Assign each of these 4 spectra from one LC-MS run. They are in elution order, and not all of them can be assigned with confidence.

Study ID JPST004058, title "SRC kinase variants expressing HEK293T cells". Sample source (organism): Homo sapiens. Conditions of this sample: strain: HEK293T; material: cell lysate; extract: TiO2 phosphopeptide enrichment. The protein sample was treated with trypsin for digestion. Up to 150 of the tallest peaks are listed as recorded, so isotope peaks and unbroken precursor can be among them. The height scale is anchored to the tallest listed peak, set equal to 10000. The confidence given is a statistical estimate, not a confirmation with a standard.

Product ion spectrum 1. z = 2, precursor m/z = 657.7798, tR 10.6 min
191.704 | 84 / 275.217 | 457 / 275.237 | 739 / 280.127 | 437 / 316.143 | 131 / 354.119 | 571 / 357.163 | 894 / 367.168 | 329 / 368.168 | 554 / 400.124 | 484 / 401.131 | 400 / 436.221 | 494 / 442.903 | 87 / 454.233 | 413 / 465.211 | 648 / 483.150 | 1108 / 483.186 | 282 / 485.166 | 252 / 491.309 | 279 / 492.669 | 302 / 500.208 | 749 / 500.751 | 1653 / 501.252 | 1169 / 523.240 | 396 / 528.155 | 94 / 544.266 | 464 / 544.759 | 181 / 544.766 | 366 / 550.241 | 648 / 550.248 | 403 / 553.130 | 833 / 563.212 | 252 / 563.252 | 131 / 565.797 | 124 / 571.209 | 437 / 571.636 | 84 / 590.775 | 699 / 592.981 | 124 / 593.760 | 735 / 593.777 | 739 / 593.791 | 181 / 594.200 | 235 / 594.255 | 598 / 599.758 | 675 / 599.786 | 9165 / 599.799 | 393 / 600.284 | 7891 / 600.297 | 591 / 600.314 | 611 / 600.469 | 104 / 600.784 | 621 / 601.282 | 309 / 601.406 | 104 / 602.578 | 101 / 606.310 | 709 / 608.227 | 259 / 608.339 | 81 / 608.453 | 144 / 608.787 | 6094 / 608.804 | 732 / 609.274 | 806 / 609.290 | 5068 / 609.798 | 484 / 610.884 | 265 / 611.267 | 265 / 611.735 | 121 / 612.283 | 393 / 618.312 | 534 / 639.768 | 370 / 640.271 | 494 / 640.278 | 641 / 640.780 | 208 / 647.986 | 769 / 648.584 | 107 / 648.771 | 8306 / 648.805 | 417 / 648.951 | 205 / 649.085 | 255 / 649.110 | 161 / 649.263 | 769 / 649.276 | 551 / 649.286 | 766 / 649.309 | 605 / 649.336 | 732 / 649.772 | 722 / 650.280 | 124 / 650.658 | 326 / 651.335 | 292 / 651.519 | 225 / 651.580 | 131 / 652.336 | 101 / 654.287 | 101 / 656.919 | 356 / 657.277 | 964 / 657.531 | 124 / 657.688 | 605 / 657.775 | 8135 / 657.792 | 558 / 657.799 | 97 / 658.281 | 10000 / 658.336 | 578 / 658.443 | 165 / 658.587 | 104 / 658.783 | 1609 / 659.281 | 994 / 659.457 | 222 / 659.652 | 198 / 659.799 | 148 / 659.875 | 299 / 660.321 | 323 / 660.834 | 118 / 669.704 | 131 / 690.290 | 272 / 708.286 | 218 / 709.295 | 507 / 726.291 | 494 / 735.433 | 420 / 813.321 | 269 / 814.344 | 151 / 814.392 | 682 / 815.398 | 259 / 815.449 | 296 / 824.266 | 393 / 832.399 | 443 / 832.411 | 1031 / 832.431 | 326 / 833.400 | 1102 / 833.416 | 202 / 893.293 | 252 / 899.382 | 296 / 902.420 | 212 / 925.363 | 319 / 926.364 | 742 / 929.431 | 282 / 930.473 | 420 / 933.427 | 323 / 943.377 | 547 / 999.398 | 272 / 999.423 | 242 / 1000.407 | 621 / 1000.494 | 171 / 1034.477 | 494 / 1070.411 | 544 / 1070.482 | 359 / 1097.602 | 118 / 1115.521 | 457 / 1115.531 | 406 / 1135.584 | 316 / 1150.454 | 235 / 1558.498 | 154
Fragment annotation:
mz,ion
606.310,y5
832.399,y7 +PE
999.398,y8 +S(+79.97)
500.208,y8 2+
483.150,b4
824.266,b7 +PED
814.392,y7-H2O
1000.494,y9-H3PO4
500.751,y9-H3PO4 2+
544.266,y10-H3PO4 2+
611.267,b6-H3PO4
726.291,b7-H3PO4
813.321,b8-H3PO4
893.293,b8-H2O
1070.482,b10-H3PO4
608.787,precursor-H3PO4 2+
648.771,precursor-H2O 2+
649.263,precursor-NH3 2+
657.775,precursor 2+
501.252,y9-H3PO4 2+ isotope
544.766,y10-H3PO4 2+ isotope
609.290,precursor-H3PO4 2+ isotope
658.281,precursor 2+ isotope
815.398,y7-H2O isotope
Proposed sequence: ESVS(+79.97)PEDSEKK
Confidence in the match: high
Species: Homo sapiens | Measured neutral mass: 1313.545 Da | Stretches of unproven order: E1-V3, P5-E6, S8-K11

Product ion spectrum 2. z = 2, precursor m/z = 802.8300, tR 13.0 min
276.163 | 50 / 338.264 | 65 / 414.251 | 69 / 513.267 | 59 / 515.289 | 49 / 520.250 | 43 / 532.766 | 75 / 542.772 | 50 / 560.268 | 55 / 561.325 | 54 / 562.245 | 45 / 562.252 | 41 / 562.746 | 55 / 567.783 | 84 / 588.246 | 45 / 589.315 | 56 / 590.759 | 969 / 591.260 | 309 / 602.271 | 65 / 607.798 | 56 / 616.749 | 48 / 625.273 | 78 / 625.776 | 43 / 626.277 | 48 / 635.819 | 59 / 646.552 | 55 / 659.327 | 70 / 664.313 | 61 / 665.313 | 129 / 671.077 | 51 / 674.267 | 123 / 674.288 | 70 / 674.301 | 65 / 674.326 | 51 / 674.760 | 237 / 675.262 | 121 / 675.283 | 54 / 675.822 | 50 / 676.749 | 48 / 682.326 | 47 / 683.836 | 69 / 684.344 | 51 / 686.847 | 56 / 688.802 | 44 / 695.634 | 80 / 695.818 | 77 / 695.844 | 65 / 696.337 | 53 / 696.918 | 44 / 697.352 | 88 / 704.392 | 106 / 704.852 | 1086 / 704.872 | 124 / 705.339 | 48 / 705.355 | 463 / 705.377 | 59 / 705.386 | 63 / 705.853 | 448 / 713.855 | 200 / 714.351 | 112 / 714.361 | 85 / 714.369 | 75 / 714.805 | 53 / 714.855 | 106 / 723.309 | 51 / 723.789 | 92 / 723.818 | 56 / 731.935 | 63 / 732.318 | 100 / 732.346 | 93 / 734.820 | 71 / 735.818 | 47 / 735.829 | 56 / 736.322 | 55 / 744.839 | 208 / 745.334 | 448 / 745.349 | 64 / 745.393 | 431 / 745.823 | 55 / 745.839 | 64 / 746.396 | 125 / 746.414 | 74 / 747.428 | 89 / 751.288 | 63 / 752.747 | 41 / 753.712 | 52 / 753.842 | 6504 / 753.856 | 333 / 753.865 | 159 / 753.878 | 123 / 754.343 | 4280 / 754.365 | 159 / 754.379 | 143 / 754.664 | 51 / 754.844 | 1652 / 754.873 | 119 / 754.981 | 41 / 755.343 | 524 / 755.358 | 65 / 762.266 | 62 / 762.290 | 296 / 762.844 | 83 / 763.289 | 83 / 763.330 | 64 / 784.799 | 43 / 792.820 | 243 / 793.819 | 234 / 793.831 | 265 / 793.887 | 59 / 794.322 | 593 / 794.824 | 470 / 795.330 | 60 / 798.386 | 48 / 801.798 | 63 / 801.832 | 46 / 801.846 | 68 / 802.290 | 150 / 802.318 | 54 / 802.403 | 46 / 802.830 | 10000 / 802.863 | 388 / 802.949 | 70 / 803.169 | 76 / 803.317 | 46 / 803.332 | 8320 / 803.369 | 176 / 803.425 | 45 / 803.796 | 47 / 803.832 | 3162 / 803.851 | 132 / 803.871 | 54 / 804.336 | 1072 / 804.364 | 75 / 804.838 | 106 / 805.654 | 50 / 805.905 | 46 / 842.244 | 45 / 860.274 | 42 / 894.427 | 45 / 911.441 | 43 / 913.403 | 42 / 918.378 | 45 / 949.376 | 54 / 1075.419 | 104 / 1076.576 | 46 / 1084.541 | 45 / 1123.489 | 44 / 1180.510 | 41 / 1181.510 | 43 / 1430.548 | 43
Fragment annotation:
mz,ion
745.393,y6
1123.489,y9 +PNS(+79.97)
562.252,y9 2+
1180.510,y10 +G
590.759,y10 2+
674.267,y11 2+ +S(+79.97)
723.789,y12 2+ +V
860.274,b8
1430.548,b13
414.251,y3-H2O
513.267,y9-H3PO4 2+
625.273,y11-H3PO4 2+
762.290,b8-H3PO4
842.244,b8-H2O
1075.419,b11-H3PO4
753.842,precursor-H3PO4 2+
793.831,precursor-H2O 2+
794.322,precursor-NH3 2+
802.830,precursor 2+
591.260,y10 2+ isotope
625.776,y11-H3PO4 2+ isotope
626.277,y11-H3PO4 2+ 2nd isotope
746.396,y6 isotope
763.289,b8-H3PO4 isotope
794.824,precursor-NH3 2+ isotope
795.330,precursor-NH3 2+ 2nd isotope
1181.510,y10 isotope
Proposed sequence: ASVS(+79.97)GPNS(+79.97)PSETRR
Confidence in the match: fairly high
Species: Homo sapiens | Measured neutral mass: 1603.645 Da | Stretches of unproven order: A1-S2, P6-S8, P9-R13

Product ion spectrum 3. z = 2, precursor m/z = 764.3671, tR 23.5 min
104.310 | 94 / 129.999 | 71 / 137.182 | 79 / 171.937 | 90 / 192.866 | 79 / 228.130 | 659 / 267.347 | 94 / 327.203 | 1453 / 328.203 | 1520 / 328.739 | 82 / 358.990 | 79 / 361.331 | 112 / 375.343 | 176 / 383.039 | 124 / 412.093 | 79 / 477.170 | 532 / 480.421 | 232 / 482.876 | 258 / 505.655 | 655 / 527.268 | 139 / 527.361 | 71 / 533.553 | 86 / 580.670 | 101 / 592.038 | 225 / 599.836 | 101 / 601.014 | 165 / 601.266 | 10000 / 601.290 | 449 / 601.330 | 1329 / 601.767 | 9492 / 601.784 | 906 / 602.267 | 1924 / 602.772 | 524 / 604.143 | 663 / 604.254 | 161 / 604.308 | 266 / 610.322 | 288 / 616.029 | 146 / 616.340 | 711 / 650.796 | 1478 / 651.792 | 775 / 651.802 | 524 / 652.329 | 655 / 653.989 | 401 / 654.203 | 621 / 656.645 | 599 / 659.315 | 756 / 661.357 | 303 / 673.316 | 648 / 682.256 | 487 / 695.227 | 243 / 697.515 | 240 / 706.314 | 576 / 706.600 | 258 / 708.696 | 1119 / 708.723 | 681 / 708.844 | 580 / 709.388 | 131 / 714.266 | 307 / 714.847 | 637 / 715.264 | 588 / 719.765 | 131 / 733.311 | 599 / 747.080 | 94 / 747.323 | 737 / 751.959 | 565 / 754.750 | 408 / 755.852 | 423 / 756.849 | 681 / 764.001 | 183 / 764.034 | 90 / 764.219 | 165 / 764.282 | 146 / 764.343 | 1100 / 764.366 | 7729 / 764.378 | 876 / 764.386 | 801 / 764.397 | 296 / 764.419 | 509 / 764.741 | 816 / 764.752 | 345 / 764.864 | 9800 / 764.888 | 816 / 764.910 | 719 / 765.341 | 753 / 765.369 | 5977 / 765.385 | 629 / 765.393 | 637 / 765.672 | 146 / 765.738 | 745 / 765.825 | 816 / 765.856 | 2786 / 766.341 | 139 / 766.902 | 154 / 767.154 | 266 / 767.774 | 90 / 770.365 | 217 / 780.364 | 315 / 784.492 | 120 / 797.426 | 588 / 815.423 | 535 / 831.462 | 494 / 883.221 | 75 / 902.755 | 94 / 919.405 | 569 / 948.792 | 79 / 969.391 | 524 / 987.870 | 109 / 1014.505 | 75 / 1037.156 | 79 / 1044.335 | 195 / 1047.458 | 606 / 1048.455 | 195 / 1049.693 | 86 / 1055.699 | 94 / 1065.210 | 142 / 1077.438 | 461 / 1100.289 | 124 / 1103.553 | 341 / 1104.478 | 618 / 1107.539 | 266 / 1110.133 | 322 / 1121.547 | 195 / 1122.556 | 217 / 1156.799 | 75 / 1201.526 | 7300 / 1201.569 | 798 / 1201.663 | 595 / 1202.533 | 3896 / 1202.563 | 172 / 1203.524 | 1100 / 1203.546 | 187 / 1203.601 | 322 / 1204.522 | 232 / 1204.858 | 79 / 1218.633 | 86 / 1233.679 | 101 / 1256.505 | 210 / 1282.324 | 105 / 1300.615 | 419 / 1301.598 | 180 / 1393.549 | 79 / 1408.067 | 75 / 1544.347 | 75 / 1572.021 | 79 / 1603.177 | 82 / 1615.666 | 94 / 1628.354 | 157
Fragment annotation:
mz,ion
1047.458,y8
1104.478,y9 +G
1201.526,y10 +P
601.266,y10 2+
1300.615,y11 +V
650.796,y11 2+
228.130,b2 +NL
327.203,b3 +V
610.322,b6 +PGE
755.852,precursor-NH3 2+
764.366,precursor 2+
601.767,y10 2+ isotope
602.267,y10 2+ 2nd isotope
602.772,y10 2+ 3rd isotope
1048.455,y8 isotope
1202.533,y10 isotope
1203.546,y10 2nd isotope
Proposed sequence: NLVPGESVY(+79.97)GEKR
Confidence in the match: medium
Also possible: NLVPGES(+79.97)VYGEKR, very low
Species: Homo sapiens | Measured neutral mass: 1526.720 Da

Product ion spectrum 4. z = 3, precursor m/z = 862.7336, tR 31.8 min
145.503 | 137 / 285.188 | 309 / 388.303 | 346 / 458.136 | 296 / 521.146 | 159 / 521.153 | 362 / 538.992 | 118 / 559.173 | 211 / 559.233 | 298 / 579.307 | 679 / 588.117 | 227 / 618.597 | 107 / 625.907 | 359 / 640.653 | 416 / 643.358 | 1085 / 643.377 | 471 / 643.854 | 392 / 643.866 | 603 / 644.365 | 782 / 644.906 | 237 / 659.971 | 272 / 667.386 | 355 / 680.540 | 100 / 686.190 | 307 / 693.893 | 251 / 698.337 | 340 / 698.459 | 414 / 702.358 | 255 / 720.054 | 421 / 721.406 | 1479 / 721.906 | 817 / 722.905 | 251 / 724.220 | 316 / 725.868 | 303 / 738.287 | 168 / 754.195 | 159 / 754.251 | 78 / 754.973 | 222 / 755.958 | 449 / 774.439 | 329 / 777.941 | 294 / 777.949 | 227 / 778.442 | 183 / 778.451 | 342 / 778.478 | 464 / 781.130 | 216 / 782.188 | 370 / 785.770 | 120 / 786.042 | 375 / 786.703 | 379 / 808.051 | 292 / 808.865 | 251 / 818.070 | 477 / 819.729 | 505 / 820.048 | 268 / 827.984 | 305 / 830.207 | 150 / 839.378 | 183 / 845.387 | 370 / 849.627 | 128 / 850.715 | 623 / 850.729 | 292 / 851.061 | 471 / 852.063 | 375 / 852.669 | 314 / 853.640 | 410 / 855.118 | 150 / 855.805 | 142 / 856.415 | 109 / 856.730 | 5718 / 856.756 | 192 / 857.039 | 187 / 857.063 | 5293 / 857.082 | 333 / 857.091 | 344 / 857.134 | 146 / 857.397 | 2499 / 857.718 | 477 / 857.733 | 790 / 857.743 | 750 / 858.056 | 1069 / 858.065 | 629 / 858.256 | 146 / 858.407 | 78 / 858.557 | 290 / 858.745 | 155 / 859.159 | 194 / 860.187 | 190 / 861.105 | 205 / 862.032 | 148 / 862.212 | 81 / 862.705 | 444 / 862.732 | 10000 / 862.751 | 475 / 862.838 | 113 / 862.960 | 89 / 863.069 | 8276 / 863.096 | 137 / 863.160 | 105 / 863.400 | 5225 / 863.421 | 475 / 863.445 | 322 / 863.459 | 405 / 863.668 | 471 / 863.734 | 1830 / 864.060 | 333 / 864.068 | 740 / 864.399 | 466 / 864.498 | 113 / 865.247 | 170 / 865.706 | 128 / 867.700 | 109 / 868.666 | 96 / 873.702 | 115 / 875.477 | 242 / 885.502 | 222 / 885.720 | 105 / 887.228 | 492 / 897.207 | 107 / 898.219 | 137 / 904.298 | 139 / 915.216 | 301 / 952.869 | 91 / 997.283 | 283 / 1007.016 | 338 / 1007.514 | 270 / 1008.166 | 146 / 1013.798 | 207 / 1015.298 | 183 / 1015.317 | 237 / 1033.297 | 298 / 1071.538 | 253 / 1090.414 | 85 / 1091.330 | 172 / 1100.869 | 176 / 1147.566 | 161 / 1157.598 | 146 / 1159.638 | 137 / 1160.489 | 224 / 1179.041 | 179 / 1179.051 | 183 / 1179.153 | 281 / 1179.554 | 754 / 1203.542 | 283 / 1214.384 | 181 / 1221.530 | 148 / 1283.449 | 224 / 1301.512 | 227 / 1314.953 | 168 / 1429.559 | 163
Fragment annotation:
mz,ion
774.439,y6
875.477,y7 +T
1157.598,y10 +PNA
579.307,y10 2+
643.358,y11 2+ +K
721.406,y13 2+ +GV
777.949,y14 2+ +L
1429.559,b11
915.216,b6-H2O
1283.449,b10-H2O
856.730,precursor-H2O 3+
857.039,precursor-NH3 3+
862.732,precursor 3+
643.854,y11 2+ isotope
643.866,y11 2+ isotope
644.365,y11 2+ 2nd isotope
721.906,y13 2+ isotope
778.451,y14 2+ isotope
857.063,precursor-H2O 3+ isotope
Proposed sequence: ETTY(+79.97)Y(+79.97)DVLGVKPNATQEELKK
Confidence in the match: medium
Measured neutral mass: 2585.179 Da